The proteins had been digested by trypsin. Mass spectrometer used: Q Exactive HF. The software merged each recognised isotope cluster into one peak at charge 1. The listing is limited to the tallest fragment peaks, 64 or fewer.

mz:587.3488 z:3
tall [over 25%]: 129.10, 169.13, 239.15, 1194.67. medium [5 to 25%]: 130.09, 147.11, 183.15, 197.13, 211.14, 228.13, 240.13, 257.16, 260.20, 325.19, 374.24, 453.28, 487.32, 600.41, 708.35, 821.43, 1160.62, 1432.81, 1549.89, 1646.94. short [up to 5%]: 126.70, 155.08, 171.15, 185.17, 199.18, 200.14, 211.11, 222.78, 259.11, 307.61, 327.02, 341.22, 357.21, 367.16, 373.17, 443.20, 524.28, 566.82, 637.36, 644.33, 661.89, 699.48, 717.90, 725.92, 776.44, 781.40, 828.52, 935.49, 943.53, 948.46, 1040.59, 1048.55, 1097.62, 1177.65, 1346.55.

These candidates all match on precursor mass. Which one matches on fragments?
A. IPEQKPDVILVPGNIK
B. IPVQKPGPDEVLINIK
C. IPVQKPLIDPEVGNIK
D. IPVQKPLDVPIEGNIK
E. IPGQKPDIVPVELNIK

Answer: B, IPVQKPGPDEVLINIK. Ion types: b and y; matched: 6 for A, 18 for B, 10 for C, 10 for D and 8 for E.

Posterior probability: 0.99
Explained peaks: y1-H2O (129.10), y1-NH3 (130.09), y1 (147.11), internal PG (155.08), internal PV-CO (169.13), a2 (183.15), internal PV (197.13), internal VQ-CO (200.14), b2 (211.14), internal VQ (228.13), internal QK (257.16), y2 (260.20), internal PVQ (325.19), internal LIN (341.22), y3-NH3 (357.21), internal PGPD (367.16), y3 (374.24), internal PVQK (453.28), y4 (487.32), y5 (600.41), b12(2+) (637.36), y12(2+) (661.89), y6 (699.48), y13(2+) (725.92), y7 (828.52), y8 (943.53), y9 (1040.59), y10 (1097.62), b11 (1160.62), y11-NH3 (1177.65), y11 (1194.67), y13-H2O (1432.81), y14 (1549.89), y15 (1646.94)